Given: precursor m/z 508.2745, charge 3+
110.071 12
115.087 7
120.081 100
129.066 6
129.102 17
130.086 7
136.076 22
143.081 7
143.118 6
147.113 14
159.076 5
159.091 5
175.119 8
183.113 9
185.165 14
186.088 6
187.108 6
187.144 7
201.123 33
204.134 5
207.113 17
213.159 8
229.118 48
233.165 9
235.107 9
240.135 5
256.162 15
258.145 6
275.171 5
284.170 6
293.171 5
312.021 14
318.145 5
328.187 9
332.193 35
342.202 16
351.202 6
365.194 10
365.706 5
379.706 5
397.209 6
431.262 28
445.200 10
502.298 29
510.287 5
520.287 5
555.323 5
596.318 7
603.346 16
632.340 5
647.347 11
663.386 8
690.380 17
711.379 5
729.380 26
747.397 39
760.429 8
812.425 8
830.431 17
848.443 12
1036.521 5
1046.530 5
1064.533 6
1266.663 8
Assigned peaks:
* 120.081 = F immonium
* 129.102 = y1-H2O
* 130.086 = y1-NH3
* 147.113 = y1
* 159.076 = int(TG)
* 185.165 = int(LV-CO)
* 186.088 = int(GQ)
* 187.108 = int(VS)
* 201.123 = a2
* 207.113 = int(SF-CO)
* 213.159 = int(LV)
* 229.118 = b2
* 235.107 = int(SF)
* 258.145 = y2-NH3
* 275.171 = y2
* 293.171 = y6-H2O 2+
* 328.187 = int(DLV)
* 332.193 = y3
* 342.202 = b3
* 365.194 = y8-H2O 2+
* 431.262 = y4
* 502.298 = y5
* 510.287 = b5-H2O
* 603.346 = y6
* 690.380 = y7
* 729.380 = y8-H2O
* 747.397 = y8
* 830.431 = y9-H2O
* 848.443 = y9
* 1064.533 = y11-H2O
Proposed sequence: IDLVSFTGSTAVGQK (0.99)
Molecular formula: C67H111N17O23
Calculated mass: 1521.8039 Da
Precursor mass error: -1.4 ppm
Backbone bonds with an ion: 11 of 14
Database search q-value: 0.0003
Observed mass: 1521.802 Da
Residues whose order the peaks leave open: I1-D2, V4-F6

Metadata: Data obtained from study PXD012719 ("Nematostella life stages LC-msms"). The material is from Nematostella vectensis. Cleavage enzyme: trypsin. The measurements were made on Q Exactive. Peaks come from MaxQuant's processed lists, in which most multiply charged fragments are given as 1+.